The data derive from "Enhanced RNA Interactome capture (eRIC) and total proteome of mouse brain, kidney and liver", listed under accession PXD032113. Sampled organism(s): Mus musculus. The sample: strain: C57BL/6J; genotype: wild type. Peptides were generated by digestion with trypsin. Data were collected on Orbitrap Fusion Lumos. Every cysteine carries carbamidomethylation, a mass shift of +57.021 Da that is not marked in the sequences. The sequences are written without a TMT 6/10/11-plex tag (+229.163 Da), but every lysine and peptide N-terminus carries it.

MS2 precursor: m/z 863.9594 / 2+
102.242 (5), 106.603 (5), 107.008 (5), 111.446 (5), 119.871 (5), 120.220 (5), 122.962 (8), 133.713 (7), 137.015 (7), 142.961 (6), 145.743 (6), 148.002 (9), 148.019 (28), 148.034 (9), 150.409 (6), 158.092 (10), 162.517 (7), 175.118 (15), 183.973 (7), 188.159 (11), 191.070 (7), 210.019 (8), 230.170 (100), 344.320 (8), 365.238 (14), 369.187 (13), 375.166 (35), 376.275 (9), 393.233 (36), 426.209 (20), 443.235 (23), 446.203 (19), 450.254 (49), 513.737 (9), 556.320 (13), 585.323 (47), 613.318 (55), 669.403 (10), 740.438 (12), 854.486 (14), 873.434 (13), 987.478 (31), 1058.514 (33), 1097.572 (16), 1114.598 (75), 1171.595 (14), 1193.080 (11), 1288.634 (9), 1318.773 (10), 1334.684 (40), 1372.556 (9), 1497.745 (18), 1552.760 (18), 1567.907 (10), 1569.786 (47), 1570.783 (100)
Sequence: YGYPYNALIGPNR, probability 99%
Modified residues: only the fixed ones; Calculated monoisotopic mass: 1725.9041 Da; Error: +0.1 ppm; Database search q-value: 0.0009; From protein: RNA-binding protein 47 (Rbm47, Q91WT8); Cleavage: one end was not made by the enzyme; Residues whose order the peaks leave open: P4-Y5, G10-N12
Peak assignments: 158.09 = y1-NH3 | 175.12 = y1 | 230.17 = tag ion | 365.24 = a1 | 369.19 = y3-NH3 | 375.17 = int(PYN) | 393.23 = b1 | 426.21 = y4-NH3 | 443.24 = y4 | 446.20 = int(PYNA) | 450.25 = b2 | 556.32 = y5 | 585.32 = a3 | 613.32 = b3 | 669.40 = y6 | 740.44 = y7 | 854.49 = y8 | 873.43 = b5 | 987.48 = b6 | 1058.51 = b7 | 1097.57 = y10-NH3 | 1114.60 = y10 | 1171.60 = b8 | 1334.68 = y12